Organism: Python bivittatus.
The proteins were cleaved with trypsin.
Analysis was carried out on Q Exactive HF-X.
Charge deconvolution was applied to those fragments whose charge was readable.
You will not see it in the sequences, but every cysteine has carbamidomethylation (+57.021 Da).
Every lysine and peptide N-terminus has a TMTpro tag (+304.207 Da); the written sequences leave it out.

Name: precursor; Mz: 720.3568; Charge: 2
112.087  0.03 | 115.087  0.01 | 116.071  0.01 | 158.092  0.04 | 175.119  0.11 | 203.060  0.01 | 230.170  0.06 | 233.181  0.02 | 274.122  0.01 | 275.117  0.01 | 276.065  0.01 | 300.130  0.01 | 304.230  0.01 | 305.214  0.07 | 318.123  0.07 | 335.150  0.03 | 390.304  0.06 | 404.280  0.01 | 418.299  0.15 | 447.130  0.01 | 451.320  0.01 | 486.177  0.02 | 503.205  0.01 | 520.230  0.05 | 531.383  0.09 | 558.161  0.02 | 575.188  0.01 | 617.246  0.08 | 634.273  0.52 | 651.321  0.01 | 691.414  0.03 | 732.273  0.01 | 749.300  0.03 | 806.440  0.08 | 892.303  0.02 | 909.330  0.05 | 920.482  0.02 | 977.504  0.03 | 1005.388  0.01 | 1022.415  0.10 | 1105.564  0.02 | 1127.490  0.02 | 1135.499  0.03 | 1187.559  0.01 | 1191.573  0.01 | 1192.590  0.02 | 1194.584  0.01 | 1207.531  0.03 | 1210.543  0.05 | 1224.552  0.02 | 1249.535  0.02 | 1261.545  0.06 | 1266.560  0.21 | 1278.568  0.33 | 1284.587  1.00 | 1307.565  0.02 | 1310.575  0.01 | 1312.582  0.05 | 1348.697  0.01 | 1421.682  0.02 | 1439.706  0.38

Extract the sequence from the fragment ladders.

Precursor m/z 720.3568, charge 2+, neutral mass 1438.699 Da.

y ladder (C-terminus first), start = water + proton (19.018):
y1 175.119: +156.101 = R
y2 335.150: +160.031 = C(+57.02)
y4 520.230: +185.080 = a mass that would fit A + N, or G + Q
y5 634.273: +114.043 = N
y6 749.300: +115.027 = D
y7 909.330: +160.030 = C(+57.02)
y8 1022.415: +113.085 = L/I
MH+ - last y ion: 417.29 = L/I with the terminal +304.21

b series, read from the N-terminus, beginning at a proton (1.007):
b1 418.299: +417.292 = L/I with the terminal +304.21
b2 531.383: +113.084 = L/I
b3 691.414: +160.031 = C(+57.02)
b4 806.440: +115.026 = D
b5 920.482: +114.042 = N
b6 977.504: +57.022 = G
b7 1105.564: +128.060 = Q
Last b ion to MH+ minus water: 316.13 = a mass that would fit C(+57.02) + R

Match: LLCDNGQCR, calculated mass 1438.698 Da. Caveat: nothing in these steps tells L from I.

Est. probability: 99%
Ion assignments:
  175.119 y1
  335.150 y2
  520.230 y4
  634.273 y5
  749.300 y6
  909.330 y7
  1022.415 y8
  418.299 b1
  531.383 b2
  691.414 b3
  806.440 b4
  920.482 b5
  977.504 b6
  1105.564 b7
  158.092 y1-NH3
  318.123 y2-NH3
  503.205 y4-NH3
  617.246 y5-NH3
  732.273 y6-NH3
  892.303 y7-NH3
  1005.388 y8-NH3
  390.304 a1
  1439.706 parent
  300.130 NGQ internal
  447.130 CDNG internal
  112.087 imm. R-NH3
  305.214 cleaved tag